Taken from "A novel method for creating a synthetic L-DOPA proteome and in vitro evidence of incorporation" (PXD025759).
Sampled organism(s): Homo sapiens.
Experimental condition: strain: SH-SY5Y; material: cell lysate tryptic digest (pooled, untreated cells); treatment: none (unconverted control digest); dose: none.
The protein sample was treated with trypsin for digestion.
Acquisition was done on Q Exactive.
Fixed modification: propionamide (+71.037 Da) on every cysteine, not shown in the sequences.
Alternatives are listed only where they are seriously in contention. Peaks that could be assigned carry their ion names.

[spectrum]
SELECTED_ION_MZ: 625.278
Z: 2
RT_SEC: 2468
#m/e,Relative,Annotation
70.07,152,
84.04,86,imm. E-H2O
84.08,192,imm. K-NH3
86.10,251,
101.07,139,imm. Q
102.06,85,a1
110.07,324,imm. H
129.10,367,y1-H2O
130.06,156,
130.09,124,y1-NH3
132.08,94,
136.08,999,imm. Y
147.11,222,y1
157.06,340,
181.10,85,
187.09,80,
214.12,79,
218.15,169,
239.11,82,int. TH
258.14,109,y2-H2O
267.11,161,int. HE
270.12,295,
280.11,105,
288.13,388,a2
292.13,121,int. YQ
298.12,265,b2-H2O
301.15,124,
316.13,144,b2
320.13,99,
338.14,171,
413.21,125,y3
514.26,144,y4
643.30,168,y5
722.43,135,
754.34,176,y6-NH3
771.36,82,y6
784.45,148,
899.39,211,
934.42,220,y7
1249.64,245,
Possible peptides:
  EWYQETHEK | 0.99
Formula: C56H76N14O19; Explained intensity: 62%; Backbone bonds with an ion: 6 of 8; From protein: Microtubule-associated protein 1B (MAP1B, P46821); Residues: 2431-2439